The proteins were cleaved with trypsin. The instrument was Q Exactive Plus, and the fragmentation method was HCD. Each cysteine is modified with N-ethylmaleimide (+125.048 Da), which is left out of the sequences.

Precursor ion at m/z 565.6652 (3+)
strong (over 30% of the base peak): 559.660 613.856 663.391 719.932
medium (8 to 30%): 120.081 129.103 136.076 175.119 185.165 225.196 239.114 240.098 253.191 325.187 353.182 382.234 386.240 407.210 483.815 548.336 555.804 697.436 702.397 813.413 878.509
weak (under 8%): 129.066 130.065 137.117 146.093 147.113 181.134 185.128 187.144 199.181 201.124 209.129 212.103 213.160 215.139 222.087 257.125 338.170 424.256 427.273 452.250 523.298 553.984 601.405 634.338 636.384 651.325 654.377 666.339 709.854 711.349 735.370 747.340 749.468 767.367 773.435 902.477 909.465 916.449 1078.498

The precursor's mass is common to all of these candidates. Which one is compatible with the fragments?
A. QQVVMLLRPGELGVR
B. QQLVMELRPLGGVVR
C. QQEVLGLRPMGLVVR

The answer is B. Matched ions (b and y): 3 for A, 9 for B and 3 for C.

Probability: 99%
Fragment ions:
- 175.119: y1
- 697.436: y7
- 427.273: y8 2+
- 483.815: y9 2+
- 548.336: y10 2+
- 613.856: y11 2+
- 663.391: y12 2+
- 719.932: y13 2+
- 257.125: b2
- 239.114: b2-H2O
- 240.098: b2-NH3
- 353.182: b3-NH3
- 452.250: b4-NH3
- 711.349: b6-H2O
- 702.397: b13-H2O 2+
- 559.660: precursor-H2O 3+
- 185.165: int. LV-CO
- 213.160: int. LV
- 325.187: int. PLGG
- 424.256: int. PLGGV